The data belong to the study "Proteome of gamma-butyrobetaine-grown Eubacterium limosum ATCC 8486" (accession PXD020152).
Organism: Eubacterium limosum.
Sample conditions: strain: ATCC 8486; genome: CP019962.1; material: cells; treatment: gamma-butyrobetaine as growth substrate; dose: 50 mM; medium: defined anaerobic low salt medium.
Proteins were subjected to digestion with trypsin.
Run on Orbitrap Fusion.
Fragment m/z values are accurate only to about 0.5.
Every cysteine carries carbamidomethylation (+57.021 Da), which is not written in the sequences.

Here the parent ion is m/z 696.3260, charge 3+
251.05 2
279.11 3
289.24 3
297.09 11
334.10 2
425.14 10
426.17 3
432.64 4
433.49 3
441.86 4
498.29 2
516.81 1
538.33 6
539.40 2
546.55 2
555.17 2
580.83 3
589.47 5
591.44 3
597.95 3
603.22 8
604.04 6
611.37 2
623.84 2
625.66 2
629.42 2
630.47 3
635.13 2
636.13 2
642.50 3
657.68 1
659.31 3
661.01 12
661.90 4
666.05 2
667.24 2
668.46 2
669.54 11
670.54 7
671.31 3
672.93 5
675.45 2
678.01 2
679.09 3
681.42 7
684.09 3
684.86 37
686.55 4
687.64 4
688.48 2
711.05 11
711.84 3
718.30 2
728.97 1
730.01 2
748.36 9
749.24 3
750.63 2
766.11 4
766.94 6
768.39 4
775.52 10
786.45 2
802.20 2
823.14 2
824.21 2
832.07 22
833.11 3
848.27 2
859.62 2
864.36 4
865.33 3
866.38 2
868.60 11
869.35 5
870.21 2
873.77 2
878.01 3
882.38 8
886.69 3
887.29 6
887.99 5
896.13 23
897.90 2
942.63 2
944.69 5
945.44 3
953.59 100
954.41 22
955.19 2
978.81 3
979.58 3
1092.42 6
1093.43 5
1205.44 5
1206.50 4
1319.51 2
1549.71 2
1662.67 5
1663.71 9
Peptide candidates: {"WFGEDITENINTELKDY": "99%"}
Modifications: none
Molecular formula: C94H135N21O33
Calculated monoisotopic mass: 2085.9531 Da
Precursor error: +1.5 ppm
Precursor neutral mass: 2085.956 Da
Stretches of unproven order: W1-F2, G3-I6, T7-N9
Peak labels: 953.59 (b16++), 896.13 (b15++), 832.07 (b14++), 297.09 (y2+), 868.60 (y15-H2O++), 711.05 (b12++), 425.14 (y3+), 775.52 (b13++ or y13-H2O++), 748.36 (b6+), 882.38 (y7+), 603.22 (b10++), 1092.42 (b9+), 538.33 (y4+), 1662.67 (b14+), 1093.43 (b9+ 13C), 1205.44 (b10+), 768.39 (y6+), 864.36 (y7-H2O+), 1206.50 (b10+ 13C), 749.24 (b6+ 13C), 426.17 (y3+ 13C), 279.11 (y2-H2O+), 667.24 (y5+), 539.40 (y4+ 13C), 334.10 (b2+)